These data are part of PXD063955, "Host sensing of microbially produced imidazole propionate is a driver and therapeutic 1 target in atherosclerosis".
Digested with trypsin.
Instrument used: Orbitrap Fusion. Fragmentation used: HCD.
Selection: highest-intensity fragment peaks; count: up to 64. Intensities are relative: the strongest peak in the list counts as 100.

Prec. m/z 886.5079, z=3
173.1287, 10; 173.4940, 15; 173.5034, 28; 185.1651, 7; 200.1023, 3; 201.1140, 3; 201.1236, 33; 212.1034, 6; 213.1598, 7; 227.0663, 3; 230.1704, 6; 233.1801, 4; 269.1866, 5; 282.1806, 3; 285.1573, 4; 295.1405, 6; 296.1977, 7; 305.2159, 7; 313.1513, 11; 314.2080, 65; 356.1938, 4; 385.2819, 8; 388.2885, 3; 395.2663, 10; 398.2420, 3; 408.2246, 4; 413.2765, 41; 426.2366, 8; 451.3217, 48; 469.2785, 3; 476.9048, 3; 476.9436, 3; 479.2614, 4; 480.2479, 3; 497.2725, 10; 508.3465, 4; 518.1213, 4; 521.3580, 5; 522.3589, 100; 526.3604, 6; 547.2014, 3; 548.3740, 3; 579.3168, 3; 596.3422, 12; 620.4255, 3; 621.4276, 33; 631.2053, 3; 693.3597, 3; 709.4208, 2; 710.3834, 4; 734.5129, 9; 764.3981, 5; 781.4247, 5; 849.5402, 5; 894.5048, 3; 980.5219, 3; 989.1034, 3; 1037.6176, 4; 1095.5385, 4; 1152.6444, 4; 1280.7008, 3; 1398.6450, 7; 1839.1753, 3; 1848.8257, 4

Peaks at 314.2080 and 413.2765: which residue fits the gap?
That is a gap of 99.0685, so it matches valine (V) (residue mass 99.0684).

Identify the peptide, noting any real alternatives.
SLLVIPNTLAVNAAQDSTDLVAK[TMTpro] [99%]

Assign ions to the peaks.
a2 = 173.1287 | int LV-CO = 185.1651 | int AQ = 200.1023 | b2 = 201.1236 | int PN = 212.1034 | int LV = 213.1598 | int AVN = 285.1573 | int PNT-H2O = 295.1405 | b3-H2O = 296.1977 | cleaved tag = 305.2159 | int PNT = 313.1513 | b3 = 314.2080 | int AVNA = 356.1938 | a4 = 385.2819 | b4-H2O = 395.2663 | int LAVN = 398.2420 | b4 = 413.2765 | int IPNT = 426.2366 | y1 = 451.3217 | int PNTLA = 497.2725 | b5-H2O = 508.3465 | y2 = 522.3589 | b5 = 526.3604 | int PNTLAV = 596.3422 | y3 = 621.4276 | y4 = 734.5129 | y5 = 849.5402 | y7 = 1037.6176 | y8 = 1152.6444 | y9 = 1280.7008

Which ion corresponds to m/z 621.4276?
At m/z 621.4276 the ion is y3, which denotes the last 3 residues (VAK), charge 1+.